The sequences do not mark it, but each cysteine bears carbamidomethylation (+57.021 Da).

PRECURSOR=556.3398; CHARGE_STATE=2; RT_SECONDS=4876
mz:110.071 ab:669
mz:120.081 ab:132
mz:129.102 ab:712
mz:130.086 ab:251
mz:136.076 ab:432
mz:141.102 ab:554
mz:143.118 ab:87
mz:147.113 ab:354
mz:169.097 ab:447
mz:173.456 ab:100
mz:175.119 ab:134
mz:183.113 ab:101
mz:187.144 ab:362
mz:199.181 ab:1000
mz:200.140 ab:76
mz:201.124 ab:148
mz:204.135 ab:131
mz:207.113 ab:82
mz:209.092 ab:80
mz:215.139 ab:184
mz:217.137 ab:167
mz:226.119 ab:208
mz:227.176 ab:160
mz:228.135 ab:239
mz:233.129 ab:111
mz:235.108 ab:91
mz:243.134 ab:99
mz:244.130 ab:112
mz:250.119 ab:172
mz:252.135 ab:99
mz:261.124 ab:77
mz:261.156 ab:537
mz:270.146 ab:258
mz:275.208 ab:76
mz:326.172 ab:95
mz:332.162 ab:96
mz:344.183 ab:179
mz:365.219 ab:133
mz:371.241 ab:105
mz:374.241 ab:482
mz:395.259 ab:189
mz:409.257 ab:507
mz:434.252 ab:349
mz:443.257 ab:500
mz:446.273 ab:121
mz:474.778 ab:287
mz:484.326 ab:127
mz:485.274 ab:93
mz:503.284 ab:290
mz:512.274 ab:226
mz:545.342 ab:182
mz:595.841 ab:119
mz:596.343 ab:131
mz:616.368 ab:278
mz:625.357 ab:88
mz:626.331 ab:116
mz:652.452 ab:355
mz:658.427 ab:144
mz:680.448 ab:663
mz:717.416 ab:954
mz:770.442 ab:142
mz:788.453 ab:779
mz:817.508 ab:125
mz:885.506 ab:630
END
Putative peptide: LIPATLELGGK
Est. probability: 0.99
Theoretical neutral mass: 1110.6649 Da
Mass error: +0.2 ppm
Bond coverage: 9 of 10
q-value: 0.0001
Source protein: Aldehyde dehydrogenase (NAD) family protein (aldA, D5RD92)
Position in protein: 246-256
Observed mass: 1110.665 Da
Order taken from the database: none
Fragment matches: 129.102 -> y1-18, 130.086 -> y1-17, 141.102 -> internal PA-28, 147.113 -> y1, 169.097 -> internal PA, 187.144 -> internal TL-28, 199.181 -> a2, 204.135 -> y2, 215.139 -> internal TL, 227.176 -> b2, 228.135 -> internal LGG, 243.134 -> internal LE, 244.130 -> y3-17, 252.135 -> internal PAT-18, 261.156 -> y3, 270.146 -> internal PAT, 326.172 -> internal TLE-18, 344.183 -> internal TLE, 374.241 -> y4, 434.252 -> y9-18^2, 443.257 -> y9^2, 485.274 -> y5-18, 503.284 -> y5, 512.274 -> internal PATLE, 616.368 -> y6, 625.357 -> internal PATLEL, 717.416 -> y7, 770.442 -> y8-18, 788.453 -> y8, 885.506 -> y9

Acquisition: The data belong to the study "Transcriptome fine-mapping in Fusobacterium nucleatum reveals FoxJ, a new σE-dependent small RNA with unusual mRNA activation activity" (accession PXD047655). Organism: Fusobacterium nucleatum subsp. nucleatum ATCC 23726. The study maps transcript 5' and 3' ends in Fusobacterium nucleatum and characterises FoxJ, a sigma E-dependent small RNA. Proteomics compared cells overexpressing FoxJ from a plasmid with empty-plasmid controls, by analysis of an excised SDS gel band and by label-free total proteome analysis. Sample conditions: strain: ATCC 23726; material: cells; genome: NZ_CP028109.1. Protein digestion was performed with trypsin. Mass spectrometer: Orbitrap Fusion. Fragmentation method: HCD.